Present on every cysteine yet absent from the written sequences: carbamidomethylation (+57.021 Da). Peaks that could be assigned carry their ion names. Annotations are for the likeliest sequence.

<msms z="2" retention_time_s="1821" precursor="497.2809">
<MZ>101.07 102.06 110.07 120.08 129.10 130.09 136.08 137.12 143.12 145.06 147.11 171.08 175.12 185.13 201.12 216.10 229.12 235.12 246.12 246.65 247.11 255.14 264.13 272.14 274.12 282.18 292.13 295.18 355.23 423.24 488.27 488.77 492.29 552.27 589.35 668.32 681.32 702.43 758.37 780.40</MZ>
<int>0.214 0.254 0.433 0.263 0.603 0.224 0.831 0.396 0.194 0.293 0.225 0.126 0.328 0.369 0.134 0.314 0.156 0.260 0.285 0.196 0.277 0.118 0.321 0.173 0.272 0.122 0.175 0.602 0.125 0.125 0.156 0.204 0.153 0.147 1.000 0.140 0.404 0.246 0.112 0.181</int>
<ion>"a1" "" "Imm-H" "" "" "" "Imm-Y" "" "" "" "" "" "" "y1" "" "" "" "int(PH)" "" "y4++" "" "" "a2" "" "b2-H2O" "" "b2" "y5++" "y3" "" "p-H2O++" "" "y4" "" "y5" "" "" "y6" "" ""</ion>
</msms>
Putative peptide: QYLPHVAR(+10)
Confidence in the match: 0.99
Explained intensity: 48%; Bonds covered: 5 of 7; Measured neutral mass: 992.547 Da; Order taken from the database: Q1-Y2, V6-A7

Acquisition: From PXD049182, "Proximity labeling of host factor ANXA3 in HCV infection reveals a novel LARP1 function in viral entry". SILAC-labeled Huh7.5 cells, biotin labeling, streptavidin pull-down of mixed light/heavy lysates, SDS-PAGE and in-gel trypsin digestion; nanoAcquity C18 60 min gradient, Q Exactive DDA top15 HCD. Recorded for this sample: organism: Homo sapiens; hepatitis C virus; strain: Huh7.5; material: cell lysate streptavidin pull-down; extract: biotinylated proteins, streptavidin enrichment, in-gel trypsin digest. Protease: trypsin. Fragment spectra were generated by HCD and measured on Q Exactive.